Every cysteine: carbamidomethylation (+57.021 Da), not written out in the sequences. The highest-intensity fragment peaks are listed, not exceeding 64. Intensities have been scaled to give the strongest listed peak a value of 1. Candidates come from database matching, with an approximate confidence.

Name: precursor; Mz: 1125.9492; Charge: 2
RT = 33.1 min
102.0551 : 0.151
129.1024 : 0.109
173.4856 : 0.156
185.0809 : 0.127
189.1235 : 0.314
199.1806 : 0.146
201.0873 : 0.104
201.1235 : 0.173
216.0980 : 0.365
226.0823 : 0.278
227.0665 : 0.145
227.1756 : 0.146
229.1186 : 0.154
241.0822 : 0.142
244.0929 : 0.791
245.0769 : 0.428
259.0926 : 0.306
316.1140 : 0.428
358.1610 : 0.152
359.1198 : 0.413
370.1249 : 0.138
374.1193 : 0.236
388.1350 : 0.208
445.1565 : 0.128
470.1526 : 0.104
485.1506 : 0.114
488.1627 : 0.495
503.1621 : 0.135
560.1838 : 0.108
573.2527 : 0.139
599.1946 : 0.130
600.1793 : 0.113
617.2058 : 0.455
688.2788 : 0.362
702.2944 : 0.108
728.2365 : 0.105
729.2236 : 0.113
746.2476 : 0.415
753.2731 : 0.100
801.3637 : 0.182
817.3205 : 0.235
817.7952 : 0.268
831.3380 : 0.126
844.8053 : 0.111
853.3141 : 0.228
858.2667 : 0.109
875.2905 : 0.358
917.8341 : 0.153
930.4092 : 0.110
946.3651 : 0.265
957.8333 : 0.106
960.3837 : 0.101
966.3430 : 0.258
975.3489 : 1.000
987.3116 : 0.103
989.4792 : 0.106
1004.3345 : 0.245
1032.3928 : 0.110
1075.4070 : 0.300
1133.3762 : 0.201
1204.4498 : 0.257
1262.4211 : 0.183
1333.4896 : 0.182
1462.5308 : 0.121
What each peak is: 189.12 (y_2); 989.48 (y_9); 244.09 (b_2); 359.12 (b_3); 488.16 (b_4); 617.21 (b_5); 746.25 (b_6); 875.29 (b_7); 1004.33 (b_8); 1133.38 (b_9); 1262.42 (b_10); 753.27 (b_12^2); 817.80 (b_13^2); 853.31 (b_14^2); 917.83 (b_15^2); 975.35 (b_16^2); 226.08 (b_2-H2O); 227.07 (b_2-NH3); 470.15 (b_4-H2O); 599.19 (b_5-H2O); 600.18 (b_5-NH3); 728.24 (b_6-H2O); 729.22 (b_6-NH3); 858.27 (b_7-NH3); 987.31 (b_8-NH3); 844.81 (b_14-NH3^2); 966.34 (b_16-H2O^2); 216.10 (a_2); 199.18 (int. LL-CO); 201.09 (int. EA); 201.12 (int. DL-CO); 227.18 (int. LL); 229.12 (int. DL); 241.08 (int. EE-H2O); 245.08 (int. ED); 259.09 (int. EE); 316.11 (int. DEA); 358.16 (int. EDL); 370.12 (int. EEE-H2O); 374.12 (int. EDE); 388.14 (int. EEE); 445.16 (int. DEAE); 503.16 (int. EDEE); 102.06 (imm(E))
Rank 1: NEDEEEEEEEKDEAEDLLG (prob. 0.99)
Mods: none
Theoretical neutral mass: 2249.8819 Da
Mass error: +0.9 ppm
Share of listed intensity explained: 77%
Protein match: FACT complex subunit SPT16 (SUPT16H, Q9Y5B9)
Species: Homo sapiens
Cleavage: one end was not made by the enzyme

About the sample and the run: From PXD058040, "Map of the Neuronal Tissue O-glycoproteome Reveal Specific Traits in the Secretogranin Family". Source organism: Homo sapiens. The sample: strain: SH-SY5Y; material: conditioned culture medium (secretome); genotype: wild type; medium: serum-free RPMI. The protein sample was treated with trypsin for digestion. The fragmentation method was HCD, and the measurements were made on Orbitrap Fusion.